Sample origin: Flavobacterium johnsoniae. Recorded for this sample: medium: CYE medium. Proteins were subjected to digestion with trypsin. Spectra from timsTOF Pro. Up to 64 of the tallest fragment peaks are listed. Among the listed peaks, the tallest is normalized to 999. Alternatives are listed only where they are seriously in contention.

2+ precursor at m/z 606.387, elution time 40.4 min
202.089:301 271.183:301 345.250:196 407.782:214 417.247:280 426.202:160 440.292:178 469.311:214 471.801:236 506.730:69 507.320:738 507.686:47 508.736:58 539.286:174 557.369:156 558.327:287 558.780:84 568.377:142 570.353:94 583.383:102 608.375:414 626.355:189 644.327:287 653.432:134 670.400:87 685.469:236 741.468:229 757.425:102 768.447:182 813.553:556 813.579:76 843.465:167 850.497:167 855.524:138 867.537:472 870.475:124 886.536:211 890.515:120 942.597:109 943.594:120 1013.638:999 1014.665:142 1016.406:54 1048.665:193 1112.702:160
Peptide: VVAEKNLLVVK (99%)
Share of listed intensity explained: 43% | Taxon: Flavobacterium johnsoniae | Residues whose order the peaks leave open: N6-L8, V9-K11
Marked peaks: 345.250 -> y3, 469.311 -> internal-KNLL, 471.801 -> y8++, 507.320 -> y9++, 685.469 -> y6, 813.553 -> y7, 850.497 -> b8-NH3, 867.537 -> b8, 942.597 -> y8, 943.594 -> y8 M+1, 1013.638 -> y9, 1112.702 -> y10